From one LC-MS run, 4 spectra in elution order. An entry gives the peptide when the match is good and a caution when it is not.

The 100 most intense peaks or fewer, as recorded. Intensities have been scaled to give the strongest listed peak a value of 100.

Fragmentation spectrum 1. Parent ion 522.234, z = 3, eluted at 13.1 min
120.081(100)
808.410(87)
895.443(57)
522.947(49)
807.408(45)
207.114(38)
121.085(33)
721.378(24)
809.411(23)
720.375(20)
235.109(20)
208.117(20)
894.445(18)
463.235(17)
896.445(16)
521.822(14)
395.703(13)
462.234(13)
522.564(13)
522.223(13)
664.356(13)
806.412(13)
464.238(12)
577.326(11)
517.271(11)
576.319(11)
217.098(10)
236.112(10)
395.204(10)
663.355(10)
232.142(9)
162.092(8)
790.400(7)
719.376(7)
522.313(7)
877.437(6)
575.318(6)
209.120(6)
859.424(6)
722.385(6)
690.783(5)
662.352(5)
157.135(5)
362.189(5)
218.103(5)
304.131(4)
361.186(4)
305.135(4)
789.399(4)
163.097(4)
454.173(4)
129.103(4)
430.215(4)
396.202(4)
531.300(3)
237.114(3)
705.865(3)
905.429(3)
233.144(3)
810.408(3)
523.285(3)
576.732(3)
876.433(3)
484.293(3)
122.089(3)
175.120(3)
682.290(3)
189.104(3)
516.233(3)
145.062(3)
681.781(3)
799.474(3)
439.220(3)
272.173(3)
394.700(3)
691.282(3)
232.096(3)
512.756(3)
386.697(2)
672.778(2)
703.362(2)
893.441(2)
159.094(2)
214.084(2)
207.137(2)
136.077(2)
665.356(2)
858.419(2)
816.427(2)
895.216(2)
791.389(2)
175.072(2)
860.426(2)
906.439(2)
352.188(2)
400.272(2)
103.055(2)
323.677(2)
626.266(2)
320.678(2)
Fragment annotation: 157.14 [a2], 175.12 [y1], 272.17 [y2], 320.68 [y5-H2O++], 400.27 [y3], 516.23 [precursor-H2O+++], 576.73 [y9++], 626.27 [y10++], 681.78 [y11-H2O++], 690.78 [y11++], 691.28 [y11++ M+1]
Interpretation: AIEVPDEDEEKPR with a calcium ion in place of two protons (+37.947 Da); the site is not settled, probability 40% or other, probability 60%

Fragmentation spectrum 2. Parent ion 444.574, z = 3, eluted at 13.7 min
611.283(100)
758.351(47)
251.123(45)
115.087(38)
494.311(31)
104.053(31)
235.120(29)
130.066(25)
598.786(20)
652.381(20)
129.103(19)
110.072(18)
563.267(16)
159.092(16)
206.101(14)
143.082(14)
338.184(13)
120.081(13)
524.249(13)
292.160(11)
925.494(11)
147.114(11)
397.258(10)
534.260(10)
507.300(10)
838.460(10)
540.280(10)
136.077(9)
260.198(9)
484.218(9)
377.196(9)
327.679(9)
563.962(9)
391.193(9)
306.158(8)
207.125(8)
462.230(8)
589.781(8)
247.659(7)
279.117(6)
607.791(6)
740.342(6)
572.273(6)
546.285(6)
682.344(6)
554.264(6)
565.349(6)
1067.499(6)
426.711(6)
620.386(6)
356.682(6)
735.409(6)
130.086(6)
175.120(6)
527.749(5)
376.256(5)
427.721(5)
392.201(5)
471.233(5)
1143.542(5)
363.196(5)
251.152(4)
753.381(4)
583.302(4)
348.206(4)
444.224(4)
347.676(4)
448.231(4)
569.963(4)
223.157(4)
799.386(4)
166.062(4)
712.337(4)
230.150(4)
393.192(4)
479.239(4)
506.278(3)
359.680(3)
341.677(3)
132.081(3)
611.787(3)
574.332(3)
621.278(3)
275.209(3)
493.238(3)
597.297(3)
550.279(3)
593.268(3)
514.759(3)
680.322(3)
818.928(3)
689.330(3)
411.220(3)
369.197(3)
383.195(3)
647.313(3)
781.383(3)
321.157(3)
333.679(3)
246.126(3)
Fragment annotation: 104.05 [M immonium], 129.10 [y1-H2O], 130.09 [y1-NH3], 147.11 [y1], 275.21 [y2], 376.26 [y3], 484.22 [b5], 507.30 [y4], 597.30 [b6], 620.39 [y5], 712.34 [b7], 735.41 [y6]
Interpretation: NT[-18.0106]TANIDIMTKK, probability 20% or NTT[-18.0106]ANIDIMTKK, probability 20% or other, probability 60%
The fragments leave the site open.

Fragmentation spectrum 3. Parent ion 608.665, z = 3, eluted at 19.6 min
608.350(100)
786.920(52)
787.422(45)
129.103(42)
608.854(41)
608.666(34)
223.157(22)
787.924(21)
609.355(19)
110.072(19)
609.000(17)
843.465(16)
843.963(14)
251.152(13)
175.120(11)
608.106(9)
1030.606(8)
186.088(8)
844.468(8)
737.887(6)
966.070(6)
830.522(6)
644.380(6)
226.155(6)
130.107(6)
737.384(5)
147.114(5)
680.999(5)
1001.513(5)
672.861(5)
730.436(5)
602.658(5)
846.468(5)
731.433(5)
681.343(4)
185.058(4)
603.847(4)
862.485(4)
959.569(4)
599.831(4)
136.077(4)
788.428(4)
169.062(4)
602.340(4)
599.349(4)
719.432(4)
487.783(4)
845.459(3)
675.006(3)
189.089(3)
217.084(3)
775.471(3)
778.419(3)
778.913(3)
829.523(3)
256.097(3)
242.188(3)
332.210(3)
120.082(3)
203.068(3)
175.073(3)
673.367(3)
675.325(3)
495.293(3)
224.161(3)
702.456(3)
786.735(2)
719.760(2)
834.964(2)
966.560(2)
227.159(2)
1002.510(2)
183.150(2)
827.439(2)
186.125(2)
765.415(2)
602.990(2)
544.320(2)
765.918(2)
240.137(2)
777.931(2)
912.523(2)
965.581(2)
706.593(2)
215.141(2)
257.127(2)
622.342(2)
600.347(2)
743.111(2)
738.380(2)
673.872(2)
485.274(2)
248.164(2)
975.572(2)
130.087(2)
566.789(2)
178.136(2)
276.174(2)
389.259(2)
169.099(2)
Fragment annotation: 110.07 [H immonium], 175.12 [y1], 223.16 [a2], 224.16 [a2 M+1], 240.14 [b4++], 251.15 [b2], 332.21 [b3-H2O], 602.66 [precursor-NH3+++], 602.99 [precursor-NH3+++ M+1], 622.34 [y10++], 672.86 [y11++], 673.37 [y11++ M+1], 673.87 [y11++ M+2], 737.38 [y12++], 737.89 [y12++ M+1], 778.42 [y13-NH3++], 786.92 [y13++], 787.42 [y13++ M+1], 787.92 [y13++ M+2], 788.43 [y13++ M+3], 843.47 [y14++], 843.96 [y14++ M+1], 844.47 [y14++ M+2]
Interpretation: HIVETWLNNARKGER via the M+1 peak, probability 90%
PTMs: none
Share of listed intensity explained: 35%
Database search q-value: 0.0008
Protein match: Sulfite reductase (NADPH) (DEACI_0669, A0A8S0X3E4)
Species: Acididesulfobacillus acetoxydans

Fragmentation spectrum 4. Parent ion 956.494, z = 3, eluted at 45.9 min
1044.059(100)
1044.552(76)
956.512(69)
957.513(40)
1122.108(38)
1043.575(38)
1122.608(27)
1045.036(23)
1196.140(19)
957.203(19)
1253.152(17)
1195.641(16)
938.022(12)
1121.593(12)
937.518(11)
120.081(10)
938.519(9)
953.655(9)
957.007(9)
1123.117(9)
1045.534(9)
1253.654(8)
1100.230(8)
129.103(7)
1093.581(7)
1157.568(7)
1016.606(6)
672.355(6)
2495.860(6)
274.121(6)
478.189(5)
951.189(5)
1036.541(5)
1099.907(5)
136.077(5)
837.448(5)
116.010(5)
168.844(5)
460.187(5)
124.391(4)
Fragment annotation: 120.08 [F immonium], 274.12 [b3-H2O], 460.19 [b5-H2O], 478.19 [b5], 672.36 [y12++], 1016.61 [y9], 1044.06 [y19++], 1044.55 [y19++ M+1], 1093.58 [y20++], 1122.11 [y21++], 1122.61 [y21++ M+1], 1123.12 [y21++ M+2], 1195.64 [y22++], 1196.14 [y22++ M+1], 1253.15 [y23++], 1253.65 [y23++ M+1]
Interpretation: GSFADFGVPDLSLAFPN[+0.9840]DGRLVESLSR, probability 50% or other, probability 50%

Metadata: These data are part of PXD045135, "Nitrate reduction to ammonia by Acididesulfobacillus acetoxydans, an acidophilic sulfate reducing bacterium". Sample organism: Acididesulfobacillus acetoxydans. Conditions of this sample: strain: DSM 29876; material: cells; medium: anoxic basal medium with glycerol and yeast extract; time: mid-exponential phase; treatment: sulfate as electron acceptor (20 mM sulfate). Cleaved with trypsin. Measured on Orbitrap Exploris 480 (HCD).